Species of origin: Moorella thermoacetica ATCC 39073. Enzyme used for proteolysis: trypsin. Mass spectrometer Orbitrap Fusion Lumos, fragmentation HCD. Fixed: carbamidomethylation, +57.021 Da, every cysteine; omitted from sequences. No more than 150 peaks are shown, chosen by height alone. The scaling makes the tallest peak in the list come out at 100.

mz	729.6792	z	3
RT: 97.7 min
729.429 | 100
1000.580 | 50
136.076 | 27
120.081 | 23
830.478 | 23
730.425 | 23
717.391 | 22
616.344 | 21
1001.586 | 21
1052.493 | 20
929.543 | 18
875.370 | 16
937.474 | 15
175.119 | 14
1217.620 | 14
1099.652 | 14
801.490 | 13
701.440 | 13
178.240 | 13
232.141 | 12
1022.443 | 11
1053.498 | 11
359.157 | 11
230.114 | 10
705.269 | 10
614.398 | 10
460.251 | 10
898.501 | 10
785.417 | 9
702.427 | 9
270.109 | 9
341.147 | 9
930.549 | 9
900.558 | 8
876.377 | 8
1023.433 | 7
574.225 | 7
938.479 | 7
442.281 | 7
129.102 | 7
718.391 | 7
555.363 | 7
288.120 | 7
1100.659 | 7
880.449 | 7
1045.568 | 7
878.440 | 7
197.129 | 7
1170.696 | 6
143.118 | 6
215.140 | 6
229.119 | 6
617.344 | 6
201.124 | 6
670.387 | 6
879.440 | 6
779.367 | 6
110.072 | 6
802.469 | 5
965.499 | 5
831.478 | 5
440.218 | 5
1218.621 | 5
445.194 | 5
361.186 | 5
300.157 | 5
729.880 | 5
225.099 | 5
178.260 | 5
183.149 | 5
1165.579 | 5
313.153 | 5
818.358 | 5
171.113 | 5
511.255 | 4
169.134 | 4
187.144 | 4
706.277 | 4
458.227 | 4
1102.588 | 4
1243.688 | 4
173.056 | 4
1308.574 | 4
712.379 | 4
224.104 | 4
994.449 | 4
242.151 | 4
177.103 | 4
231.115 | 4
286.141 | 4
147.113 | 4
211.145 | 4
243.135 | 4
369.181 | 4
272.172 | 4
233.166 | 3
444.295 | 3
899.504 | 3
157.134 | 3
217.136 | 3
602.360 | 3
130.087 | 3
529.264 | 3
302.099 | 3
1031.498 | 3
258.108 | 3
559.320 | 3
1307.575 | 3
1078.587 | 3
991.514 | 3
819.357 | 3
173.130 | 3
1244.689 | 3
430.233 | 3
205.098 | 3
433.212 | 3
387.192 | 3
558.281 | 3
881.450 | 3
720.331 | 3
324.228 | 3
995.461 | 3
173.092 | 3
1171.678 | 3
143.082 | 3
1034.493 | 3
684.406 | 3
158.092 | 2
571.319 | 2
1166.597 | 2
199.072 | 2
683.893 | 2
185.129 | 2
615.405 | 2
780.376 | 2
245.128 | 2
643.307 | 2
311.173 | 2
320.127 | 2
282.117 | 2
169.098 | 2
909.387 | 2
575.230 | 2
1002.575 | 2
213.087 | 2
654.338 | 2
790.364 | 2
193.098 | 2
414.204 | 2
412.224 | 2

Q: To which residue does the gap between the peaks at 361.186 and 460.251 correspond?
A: Observed difference: 99.065. Matching residue: valine (V). Residue mass: 99.068.

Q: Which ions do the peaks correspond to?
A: 110.072 -> imm(H), 120.081 -> imm(F), 136.076 -> imm(Y), 158.092 -> y1-NH3, 175.119 -> y1, 225.099 -> b2, 232.141 -> y2, 282.117 -> b3, 286.141 -> int(LDG), 300.157 -> y6-NH3^2, 361.186 -> y3, 433.212 -> int(GFLD), 460.251 -> y4, 559.320 -> y5, 574.225 -> b5, 575.230 -> b5+i, 616.344 -> y6, 617.344 -> y6+i, 705.269 -> b6, 706.277 -> b6+i, 717.391 -> y7, 718.391 -> y7+i, 818.358 -> b7, 819.357 -> b7+i, 875.370 -> b8, 876.377 -> b8+i, 880.449 -> y8, 881.450 -> y8+i, 937.474 -> y9, 938.479 -> y9+i, 994.449 -> a9, 1022.443 -> b9, 1034.493 -> y10-H2O, 1052.493 -> y10, 1053.498 -> y10+i, 1165.579 -> y11, 1307.575 -> b12, 1308.574 -> b12+i

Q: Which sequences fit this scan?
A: SHGYEMIGFLDGYTGVVEGR (almost certain, 99%)

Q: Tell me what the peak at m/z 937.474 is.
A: For m/z 937.474, the assignment is y9: the last 9 residues (GYTGVVEGR), charge 1+.

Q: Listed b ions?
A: b2, b3, b5, b6, b7, b8, b9 and b12.

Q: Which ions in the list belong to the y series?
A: y1, y2, y3, y4, y5, y6, y7, y8, y9, y10 and y11.

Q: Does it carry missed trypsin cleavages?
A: Missed cleavages: none.